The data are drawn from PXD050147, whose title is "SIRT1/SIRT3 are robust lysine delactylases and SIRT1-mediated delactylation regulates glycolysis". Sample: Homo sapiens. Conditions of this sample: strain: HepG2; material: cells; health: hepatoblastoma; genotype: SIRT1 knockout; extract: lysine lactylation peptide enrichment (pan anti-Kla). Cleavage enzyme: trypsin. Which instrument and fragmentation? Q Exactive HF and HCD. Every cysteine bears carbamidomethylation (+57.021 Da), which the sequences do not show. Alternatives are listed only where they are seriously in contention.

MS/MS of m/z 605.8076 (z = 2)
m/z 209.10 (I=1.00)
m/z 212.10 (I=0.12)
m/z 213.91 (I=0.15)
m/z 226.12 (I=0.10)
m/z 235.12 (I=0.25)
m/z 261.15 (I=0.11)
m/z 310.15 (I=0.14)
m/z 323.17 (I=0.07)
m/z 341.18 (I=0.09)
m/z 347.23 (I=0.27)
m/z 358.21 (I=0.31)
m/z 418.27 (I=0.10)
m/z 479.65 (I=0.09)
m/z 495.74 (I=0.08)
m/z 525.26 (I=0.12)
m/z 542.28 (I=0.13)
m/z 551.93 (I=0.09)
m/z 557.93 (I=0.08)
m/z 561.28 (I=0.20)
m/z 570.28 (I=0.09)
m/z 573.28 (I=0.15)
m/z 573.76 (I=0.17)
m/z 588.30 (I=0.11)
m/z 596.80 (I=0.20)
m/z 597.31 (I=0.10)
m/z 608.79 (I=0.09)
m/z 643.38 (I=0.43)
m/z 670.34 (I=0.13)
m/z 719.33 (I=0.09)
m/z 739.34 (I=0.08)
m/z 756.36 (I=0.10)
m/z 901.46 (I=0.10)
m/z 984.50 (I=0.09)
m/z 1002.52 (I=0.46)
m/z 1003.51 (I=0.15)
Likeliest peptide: AHTEEPQAK(lac)K
Conf.: fairly high
Also possible: AHTEEPQAKK(lac) [very low]
The site of the modification is ambiguous.
Intensity explained: 51%; Observed mass: 1209.601 Da
Annotated peaks (best match): b2 at 209.10 | internal-PQ at 226.12 | b3 at 310.15 | y2 at 347.23 | y3 at 418.27 | y9-H2O++ at 561.28 | precursor-H2O++ at 596.80 | y5 at 643.38 | y7 at 901.46 | y8-H2O at 984.50 | y8 at 1002.52